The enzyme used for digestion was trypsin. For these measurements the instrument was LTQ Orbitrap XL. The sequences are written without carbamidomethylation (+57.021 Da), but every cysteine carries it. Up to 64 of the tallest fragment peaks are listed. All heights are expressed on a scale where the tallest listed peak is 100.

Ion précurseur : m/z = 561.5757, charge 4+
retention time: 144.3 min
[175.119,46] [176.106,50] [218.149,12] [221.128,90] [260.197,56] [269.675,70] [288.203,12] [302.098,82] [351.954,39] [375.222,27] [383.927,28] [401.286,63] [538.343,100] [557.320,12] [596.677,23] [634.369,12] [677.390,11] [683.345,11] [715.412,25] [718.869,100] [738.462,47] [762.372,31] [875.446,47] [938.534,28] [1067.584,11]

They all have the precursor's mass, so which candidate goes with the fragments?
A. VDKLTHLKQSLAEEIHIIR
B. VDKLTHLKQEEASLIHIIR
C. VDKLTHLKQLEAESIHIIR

Candidate C: VDKLTHLKQLEAESIHIIR. Matched b and y ions: 9 for A, 9 for B and 12 for C.

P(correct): 99%
Identified fragments: y(1) at 175.119, y(4)^2 at 269.675, y(2) at 288.203, y(3) at 401.286, y(4) at 538.343, b(5) at 557.320, y(15)^3 at 596.677, y(16)^3 at 634.369, y(18)^3 at 715.412, y(6) at 738.462, y(8) at 938.534, y(9) at 1067.584